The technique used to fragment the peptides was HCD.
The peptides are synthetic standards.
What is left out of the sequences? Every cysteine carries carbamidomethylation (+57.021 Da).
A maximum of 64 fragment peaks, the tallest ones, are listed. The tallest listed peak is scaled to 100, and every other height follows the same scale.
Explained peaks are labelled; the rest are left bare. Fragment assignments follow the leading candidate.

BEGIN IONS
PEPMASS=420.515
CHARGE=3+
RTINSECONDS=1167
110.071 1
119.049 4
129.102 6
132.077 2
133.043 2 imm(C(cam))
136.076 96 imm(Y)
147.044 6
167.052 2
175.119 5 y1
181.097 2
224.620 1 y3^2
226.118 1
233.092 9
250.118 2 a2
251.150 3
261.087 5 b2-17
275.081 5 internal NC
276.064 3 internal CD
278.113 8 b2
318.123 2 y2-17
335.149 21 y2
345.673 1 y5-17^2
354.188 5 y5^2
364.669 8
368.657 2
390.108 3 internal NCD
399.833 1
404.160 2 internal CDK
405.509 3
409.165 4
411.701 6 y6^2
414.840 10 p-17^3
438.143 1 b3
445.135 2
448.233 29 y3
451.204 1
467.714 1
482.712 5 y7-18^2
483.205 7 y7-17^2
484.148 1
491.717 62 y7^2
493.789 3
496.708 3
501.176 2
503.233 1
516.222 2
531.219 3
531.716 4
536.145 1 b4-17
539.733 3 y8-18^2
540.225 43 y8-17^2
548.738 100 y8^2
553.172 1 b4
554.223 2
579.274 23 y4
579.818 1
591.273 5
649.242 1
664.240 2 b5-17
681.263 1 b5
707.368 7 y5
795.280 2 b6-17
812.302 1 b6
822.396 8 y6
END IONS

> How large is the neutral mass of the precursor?
1258.523 Da; that is (m/z − 1.00728) times 3.

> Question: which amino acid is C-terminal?
Residue: arginine (R).

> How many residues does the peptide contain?
The peptide has 9 residues.

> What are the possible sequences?
YNCDKMICR
How sure: firm
Other possibilities: none found

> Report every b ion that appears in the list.
b2, b3, b4, b5 and b6.

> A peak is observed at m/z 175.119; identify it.
The identity of the m/z 175.119 peak is y1: the last residue (R), charge 1+.

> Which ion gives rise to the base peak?
The peak at m/z 548.738 is assigned to y8^2, which represents the last 8 residues (NCDKMICR), charge 2+.

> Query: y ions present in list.
y1, y2, y3, y4, y5, y6, y7 and y8.